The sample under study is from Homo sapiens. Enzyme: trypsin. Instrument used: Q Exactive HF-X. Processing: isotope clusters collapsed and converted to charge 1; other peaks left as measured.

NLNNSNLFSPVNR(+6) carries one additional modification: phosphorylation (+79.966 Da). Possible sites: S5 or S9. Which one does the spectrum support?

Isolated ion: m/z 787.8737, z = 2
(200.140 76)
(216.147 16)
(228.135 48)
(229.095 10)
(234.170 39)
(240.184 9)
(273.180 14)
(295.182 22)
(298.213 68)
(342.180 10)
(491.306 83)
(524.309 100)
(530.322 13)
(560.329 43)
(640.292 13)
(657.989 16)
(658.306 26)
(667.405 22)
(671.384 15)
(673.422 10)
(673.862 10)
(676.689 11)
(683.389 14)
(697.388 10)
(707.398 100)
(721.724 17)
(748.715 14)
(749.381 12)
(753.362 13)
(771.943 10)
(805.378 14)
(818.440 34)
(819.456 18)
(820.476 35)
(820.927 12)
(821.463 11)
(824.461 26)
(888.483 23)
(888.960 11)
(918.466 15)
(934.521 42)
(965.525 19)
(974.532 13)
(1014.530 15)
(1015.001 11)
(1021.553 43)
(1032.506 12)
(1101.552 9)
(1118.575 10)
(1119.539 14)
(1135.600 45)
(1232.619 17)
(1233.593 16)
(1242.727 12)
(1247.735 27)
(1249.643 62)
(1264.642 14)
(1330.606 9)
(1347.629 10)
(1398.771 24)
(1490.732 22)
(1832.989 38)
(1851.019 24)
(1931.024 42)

The residue carrying it is S9: NLNNSNLFS(ph)PVNR(+6). The ions y5 at 658.306, y6 at 805.378 and y7 at 918.466 fit S9 and not S5.

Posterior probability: 99%
Fragment annotation: 200.140 a2 | 228.135 b2 | 229.095 int. NN | 295.182 y2 | 342.180 b3 | 491.306 y4 | 560.329 y5-H3PO4 | 640.292 y5-H2O | 658.306 y5 | 707.398 y6-H3PO4 | 753.362 b7-NH3 | 805.378 y6 | 820.476 y7-H3PO4 | 918.466 y7 | 934.521 y8-H3PO4 | 1021.553 y9-H3PO4 | 1032.506 y8 | 1119.539 y9 | 1135.600 y10-H3PO4 | 1233.593 y10 | 1249.643 y11-H3PO4 | 1330.606 y11-NH3 | 1347.629 y11